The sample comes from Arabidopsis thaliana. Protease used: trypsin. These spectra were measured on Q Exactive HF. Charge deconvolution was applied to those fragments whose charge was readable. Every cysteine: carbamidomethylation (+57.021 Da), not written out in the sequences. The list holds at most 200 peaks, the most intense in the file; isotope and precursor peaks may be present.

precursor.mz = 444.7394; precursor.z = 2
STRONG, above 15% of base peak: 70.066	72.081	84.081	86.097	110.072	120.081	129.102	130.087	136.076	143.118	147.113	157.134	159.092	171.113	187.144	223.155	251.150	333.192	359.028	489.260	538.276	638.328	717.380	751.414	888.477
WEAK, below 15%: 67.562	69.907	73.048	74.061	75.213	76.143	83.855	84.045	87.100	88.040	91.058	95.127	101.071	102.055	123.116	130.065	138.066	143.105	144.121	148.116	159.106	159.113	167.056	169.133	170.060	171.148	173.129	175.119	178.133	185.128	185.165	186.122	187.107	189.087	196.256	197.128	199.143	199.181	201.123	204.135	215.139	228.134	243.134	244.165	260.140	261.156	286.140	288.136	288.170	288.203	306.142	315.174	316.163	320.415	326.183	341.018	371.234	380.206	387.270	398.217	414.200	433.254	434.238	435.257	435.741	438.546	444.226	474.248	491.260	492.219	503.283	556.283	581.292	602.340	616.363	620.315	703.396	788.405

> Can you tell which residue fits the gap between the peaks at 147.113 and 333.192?
gap=186.079; residue=tryptophan (W); residue mass=186.079

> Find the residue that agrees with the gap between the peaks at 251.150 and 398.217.
A residue mass of 147.068, that of phenylalanine (F), matches the observed gap of 147.067.

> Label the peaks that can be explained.
110.072 = H immonium, 888.477 = precursor, 86.097 = L/I immonium, 129.102 = y1-H2O, 251.150 = b2, 223.155 = a2, 147.113 = y1, 159.092 = W immonium, 638.328 = y5, 84.081 = K-NH3 immonium, 130.087 = y1-NH3, 120.081 = F immonium, 333.192 = y2, 751.414 = y6, 538.276 = b5-H2O, 491.260 = y4, 556.283 = b5, 380.206 = b3-H2O, 74.061 = T immonium, 87.100 = L/I immonium isotope, 434.238 = y3, 306.142 = int FGT, 316.163 = y2-NH3, 398.217 = b3, 288.136 = int TW, 260.140 = int TW-CO, 148.116 = y1 isotope, 620.315 = y5-H2O

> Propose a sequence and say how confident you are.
{"HLFGTWK": "almost certain, 99%"}